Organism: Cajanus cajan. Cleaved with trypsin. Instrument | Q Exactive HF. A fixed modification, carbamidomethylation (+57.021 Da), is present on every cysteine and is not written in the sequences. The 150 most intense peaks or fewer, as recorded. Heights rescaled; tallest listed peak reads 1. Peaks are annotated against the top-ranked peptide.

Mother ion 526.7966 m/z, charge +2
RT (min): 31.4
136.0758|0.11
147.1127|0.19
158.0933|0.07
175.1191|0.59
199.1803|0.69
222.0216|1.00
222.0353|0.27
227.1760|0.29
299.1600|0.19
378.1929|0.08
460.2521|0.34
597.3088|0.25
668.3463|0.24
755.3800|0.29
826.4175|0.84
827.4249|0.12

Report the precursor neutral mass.
Applying (m/z − 1.00728) × 2 yields 1051.579 Da.

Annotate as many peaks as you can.
175.12 is y1, 460.25 is y4, 597.31 is y5, 299.16 is y5^2, 668.35 is y6, 755.38 is y7, 378.19 is y7^2, 826.42 is y8, 227.18 is b2, 158.09 is y1-NH3, 199.18 is a2, 827.42 is y8+i

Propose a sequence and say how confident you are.
  LLASAHAVDR [0.99]

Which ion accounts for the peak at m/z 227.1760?
The peak at m/z 227.1760 is the ion b2, which here means the first 2 residues (LL), charge 1+.

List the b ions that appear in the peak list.
b2.